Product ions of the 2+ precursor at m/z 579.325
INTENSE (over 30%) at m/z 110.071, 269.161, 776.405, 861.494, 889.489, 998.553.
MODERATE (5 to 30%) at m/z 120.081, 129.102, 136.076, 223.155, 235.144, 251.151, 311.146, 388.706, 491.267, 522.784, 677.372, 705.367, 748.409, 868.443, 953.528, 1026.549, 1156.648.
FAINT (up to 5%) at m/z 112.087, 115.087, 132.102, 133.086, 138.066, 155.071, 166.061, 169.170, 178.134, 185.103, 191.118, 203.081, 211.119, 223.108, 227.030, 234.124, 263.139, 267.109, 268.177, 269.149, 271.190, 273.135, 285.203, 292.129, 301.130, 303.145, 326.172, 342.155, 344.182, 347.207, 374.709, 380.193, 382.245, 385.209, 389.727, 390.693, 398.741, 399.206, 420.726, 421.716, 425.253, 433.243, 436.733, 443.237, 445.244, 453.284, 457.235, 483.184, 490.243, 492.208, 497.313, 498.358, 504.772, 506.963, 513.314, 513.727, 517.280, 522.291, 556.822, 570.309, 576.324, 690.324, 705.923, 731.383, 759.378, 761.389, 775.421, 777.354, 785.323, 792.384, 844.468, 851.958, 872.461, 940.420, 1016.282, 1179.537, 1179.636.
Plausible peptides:
1) KRYQEALHL | 0.99
Modifications: none
Calculated monoisotopic mass: 1156.6353 Da
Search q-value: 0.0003
Protein match: 26S proteasome non-ATPase regulatory subunit 11 (PSMD11, O00231)
Position in protein: 141-149
Fragment annotation:
132.102 → y1
269.161 → y2
382.245 → y3
453.284 → y4
285.203 → b2
576.324 → b4
705.367 → b5
776.405 → b6
388.706 → b6²⁺
889.489 → b7
445.244 → b7²⁺
1026.549 → b8
251.151 → y2-H2O
268.177 → b2-NH3
344.182 → b5-H2O²⁺
759.378 → b6-NH3
380.193 → b6-NH3²⁺
872.461 → b7-NH3
436.733 → b7-NH3²⁺
504.772 → b8-H2O²⁺
677.372 → a5
748.409 → a6
861.494 → a7
998.553 → a8
292.129 → int. YQ
492.208 → int. YQEA
110.071 → imm H
112.087 → imm R-NH3
136.076 → imm Y

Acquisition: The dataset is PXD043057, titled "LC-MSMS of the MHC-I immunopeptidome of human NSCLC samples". The sample derives from Homo sapiens. Experimental condition: material: lung tumor tissue; clinical group: non-small cell lung carcinoma; extract: MHC class I immunoprecipitation (W6/32), eluted peptides. Enzyme field: none; sample not digested. Note that the instrument was orbitrap.